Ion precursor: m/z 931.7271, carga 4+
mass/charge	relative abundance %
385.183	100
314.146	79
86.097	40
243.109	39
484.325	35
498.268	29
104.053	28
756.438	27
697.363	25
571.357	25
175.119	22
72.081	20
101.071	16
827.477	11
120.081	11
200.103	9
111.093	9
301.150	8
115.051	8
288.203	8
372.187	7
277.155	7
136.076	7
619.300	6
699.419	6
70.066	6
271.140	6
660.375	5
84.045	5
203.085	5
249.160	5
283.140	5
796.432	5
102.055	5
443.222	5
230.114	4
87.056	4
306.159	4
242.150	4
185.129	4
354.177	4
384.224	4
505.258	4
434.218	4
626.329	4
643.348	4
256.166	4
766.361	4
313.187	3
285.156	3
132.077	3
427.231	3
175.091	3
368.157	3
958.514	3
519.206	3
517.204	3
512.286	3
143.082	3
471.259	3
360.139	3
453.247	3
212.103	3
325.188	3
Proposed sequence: (carb)-AQAALQAVNSVQSGNLALAASAAAVDAGMAMAGQSPVLR [possible]
Neutral mass: 3722.879 Da
Peak assignments: 70.066 Imm-P, 72.081 Imm-V, 84.045 Imm-Q-NH3, 86.097 Imm-L/I, 87.056 a1, 101.071 Imm-Q, 104.053 Imm-M, 115.051 b1, 143.082 int. AA, 175.091 int. MA-CO, 175.119 y1, 185.129 int. AL, 200.103 int. QA, 203.085 int. MA, 212.103 int. AAS-H2O, 230.114 int. AAS, 242.150 int. LQ, 243.109 b2, 256.166 int. AAL, 271.140 int. QAA, 283.140 int. VNS-H2O, 285.156 int. AVN, 288.203 y2, 301.150 int. VNS, 313.187 int. ALQ, 314.146 b3, 368.157 b4-NH3, 372.187 int. AVNS, 384.224 int. QAAL, 385.183 b4, 484.325 y4, 498.268 b5, 571.357 y5, 626.329 b6, 697.363 b7, 699.419 y6, 756.438 y7, 796.432 b8, 827.477 y8, 958.514 y9

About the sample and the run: The analysed material came from Homo sapiens. The protease used was trypsin. Instrument used: Q Exactive.